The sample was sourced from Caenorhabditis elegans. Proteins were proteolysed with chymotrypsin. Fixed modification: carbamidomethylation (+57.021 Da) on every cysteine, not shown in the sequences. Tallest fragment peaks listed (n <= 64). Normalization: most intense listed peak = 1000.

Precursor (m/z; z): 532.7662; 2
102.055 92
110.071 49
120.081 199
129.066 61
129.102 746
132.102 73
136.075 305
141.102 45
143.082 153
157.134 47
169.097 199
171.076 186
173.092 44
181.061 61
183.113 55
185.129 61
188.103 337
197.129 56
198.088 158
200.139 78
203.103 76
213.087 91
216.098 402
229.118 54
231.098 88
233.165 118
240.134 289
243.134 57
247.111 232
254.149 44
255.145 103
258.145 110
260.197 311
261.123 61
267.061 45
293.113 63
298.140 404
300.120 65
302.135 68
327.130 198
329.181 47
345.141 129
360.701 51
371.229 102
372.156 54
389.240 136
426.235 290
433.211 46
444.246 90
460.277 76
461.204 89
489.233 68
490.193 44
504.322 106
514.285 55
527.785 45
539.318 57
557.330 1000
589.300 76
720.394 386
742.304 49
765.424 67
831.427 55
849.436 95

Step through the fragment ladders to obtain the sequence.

At charge 2+, a precursor m/z of 532.7662 gives a neutral mass of 1063.518 Da.

y ions: C-terminus first, starting mass water plus a proton (19.018):
y1 132.102: +113.084 = L/I
y2 260.197: +128.095 = K
y3 389.240: +129.043 = E
y4 460.277: +71.037 = A
y5 557.330: +97.053 = P
y6 720.394: +163.064 = Y
y7 849.436: +129.042 = E
What is left from the last y ion to MH+: 215.09 = a gap consistent with N + T, or Q + S

b series, read from the N-terminus, starting from a proton (1.007):
b2 216.098: +215.091 = a gap consistent with N + T, or Q + S
b3 345.141: +129.043 = E

Result: [215.091 Da]EYPAEKL, incomplete where a mass is shown. L = Leu or Ile.

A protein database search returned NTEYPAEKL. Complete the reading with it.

Gap 215.091 -> NT (215.091)
Calculated mass 1063.519 Da; observed 1063.518 Da.

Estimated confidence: very strong
Fragment assignments: 102.055 -> imm(E), 132.102 -> y1, 136.075 -> imm(Y), 141.102 -> PA-CO internal, 169.097 -> PA internal, 188.103 -> a2, 198.088 -> b2-H2O, 203.103 -> TE-CO internal, 213.087 -> TE-H2O internal, 216.098 -> b2, 231.098 -> TE internal, 240.134 -> EK-H2O internal, 258.145 -> EK internal, 260.197 -> y2, 261.123 -> YP internal, 293.113 -> EY internal, 298.140 -> PAE internal, 327.130 -> b3-H2O, 329.181 -> AEK internal, 345.141 -> b3, 360.701 -> y6²⁺, 371.229 -> y3-H2O, 389.240 -> y3, 426.235 -> PAEK internal, 460.277 -> y4, 461.204 -> EYPA internal, 490.193 -> b4-H2O, 539.318 -> y5-H2O, 557.330 -> y5, 720.394 -> y6, 831.427 -> y7-H2O, 849.436 -> y7